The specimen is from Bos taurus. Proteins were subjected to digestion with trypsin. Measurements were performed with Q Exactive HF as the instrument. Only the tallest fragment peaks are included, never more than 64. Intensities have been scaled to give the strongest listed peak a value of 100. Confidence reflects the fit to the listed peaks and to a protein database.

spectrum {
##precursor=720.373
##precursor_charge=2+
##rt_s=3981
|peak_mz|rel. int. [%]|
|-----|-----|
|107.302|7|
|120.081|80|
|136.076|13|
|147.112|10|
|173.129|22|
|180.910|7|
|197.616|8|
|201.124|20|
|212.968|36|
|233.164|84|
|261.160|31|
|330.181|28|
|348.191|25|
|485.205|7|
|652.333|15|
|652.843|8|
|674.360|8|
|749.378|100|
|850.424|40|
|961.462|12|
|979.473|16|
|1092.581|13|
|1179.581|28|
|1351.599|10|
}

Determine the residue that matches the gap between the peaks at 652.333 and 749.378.
The interval measures 97.045 and matches proline (P), residue mass 97.053.

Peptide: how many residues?
It contains 13 residues.

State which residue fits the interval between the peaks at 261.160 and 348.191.
Taking the difference yields 87.031, in agreement with serine (S), residue mass 87.032.

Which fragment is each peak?
ion	m/z
y1 +K	147.112
y6	652.333
y7 +P	749.378
y8 +T	850.424
y9 +E	979.473
y11 +SL	1179.581
b2 +FL	261.160
b3 +S	348.191
y9-H2O	961.462
b3-H2O	330.181
a2	233.164
int(LS-CO)	173.129
int(LS)	201.124
imm F	120.081

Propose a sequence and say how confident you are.
FLSLETPPFSSSK (99%)

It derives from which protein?
Polyamine-transporting ATPase 13A3 (ATP13A3, E1BG26), residues 88 to 100.

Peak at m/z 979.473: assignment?
What appears at m/z 979.473 is y9, namely the last 9 residues (ETPPFSSSK), charge 1+.

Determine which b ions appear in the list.
b2 and b3.